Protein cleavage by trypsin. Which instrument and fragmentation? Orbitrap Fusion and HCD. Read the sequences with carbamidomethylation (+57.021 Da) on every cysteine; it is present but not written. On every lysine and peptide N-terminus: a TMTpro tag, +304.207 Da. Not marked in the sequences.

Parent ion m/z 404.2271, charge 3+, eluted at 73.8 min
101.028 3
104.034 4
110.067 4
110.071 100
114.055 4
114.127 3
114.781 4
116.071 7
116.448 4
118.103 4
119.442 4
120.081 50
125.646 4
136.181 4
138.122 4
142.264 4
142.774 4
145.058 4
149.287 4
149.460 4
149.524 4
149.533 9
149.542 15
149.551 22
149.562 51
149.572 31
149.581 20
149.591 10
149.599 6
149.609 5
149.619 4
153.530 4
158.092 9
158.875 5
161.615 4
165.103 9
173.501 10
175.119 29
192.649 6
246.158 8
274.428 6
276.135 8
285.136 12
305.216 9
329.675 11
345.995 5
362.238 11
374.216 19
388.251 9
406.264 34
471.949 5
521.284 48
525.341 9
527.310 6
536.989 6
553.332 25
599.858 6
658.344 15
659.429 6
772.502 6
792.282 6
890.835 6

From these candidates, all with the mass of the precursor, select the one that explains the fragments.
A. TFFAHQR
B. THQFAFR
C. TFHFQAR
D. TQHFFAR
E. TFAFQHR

TFHFQAR, labeled C. Matched b and y ion counts: 5 for A, 2 for B, 8 for C, 3 for D and 5 for E.

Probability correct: 0.99
Ion assignments: immonium H = 110.071, immonium F = 120.081, y1-NH3 = 158.092, y1 = 175.119, y2 = 246.158, int. FQ = 276.135, int. FH = 285.136, cleaved tag = 305.216, y5 2+ = 329.675, y3 = 374.216, b1 = 406.264, y4 = 521.284, a2 = 525.341, b2 = 553.332, y5 = 658.344